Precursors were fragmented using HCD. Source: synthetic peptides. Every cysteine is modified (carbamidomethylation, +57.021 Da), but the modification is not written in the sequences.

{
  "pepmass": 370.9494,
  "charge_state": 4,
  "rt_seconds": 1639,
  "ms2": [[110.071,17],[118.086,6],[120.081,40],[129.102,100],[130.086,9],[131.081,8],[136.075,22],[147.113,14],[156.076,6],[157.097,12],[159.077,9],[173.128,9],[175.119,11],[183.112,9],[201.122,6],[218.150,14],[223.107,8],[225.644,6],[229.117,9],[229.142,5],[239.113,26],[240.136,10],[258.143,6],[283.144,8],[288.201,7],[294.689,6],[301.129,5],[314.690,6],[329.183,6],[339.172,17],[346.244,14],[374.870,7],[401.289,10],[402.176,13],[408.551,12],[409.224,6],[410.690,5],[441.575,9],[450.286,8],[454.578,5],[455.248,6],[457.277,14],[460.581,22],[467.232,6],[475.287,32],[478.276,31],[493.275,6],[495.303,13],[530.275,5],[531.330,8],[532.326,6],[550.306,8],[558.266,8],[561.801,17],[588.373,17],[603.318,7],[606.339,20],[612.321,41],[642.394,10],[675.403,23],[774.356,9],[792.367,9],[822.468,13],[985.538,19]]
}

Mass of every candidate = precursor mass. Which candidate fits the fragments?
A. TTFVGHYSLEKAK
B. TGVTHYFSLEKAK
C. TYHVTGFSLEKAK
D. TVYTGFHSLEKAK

Answer: B, TGVTHYFSLEKAK. Matched ions (b and y): 8 for A, 19 for B, 10 for C and 9 for D.

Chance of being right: 99%
Fragment matches: 147.113 is y1; 218.150 is y2; 346.244 is y3; 475.287 is y4; 588.373 is y5; 294.689 is y5^2; 675.403 is y6; 822.468 is y7; 985.538 is y8; 493.275 is y8^2; 329.183 is y8^3; 561.801 is y9^2; 374.870 is y9^3; 612.321 is y10^2; 408.551 is y10^3; 441.575 is y11^3; 460.581 is y12^3; 159.077 is b2; 258.143 is b3; 129.102 is y1-18; 130.086 is y1-17; 201.122 is y2-17; 457.277 is y4-18; 229.142 is y4-18^2; 603.318 is y10-18^2; 240.136 is b3-18; 131.081 is a2; 157.097 is internal GV; 239.113 is internal TH; 301.129 is internal HY; 402.176 is internal THY; 110.071 is imm. H; 120.081 is imm. F; 136.075 is imm. Y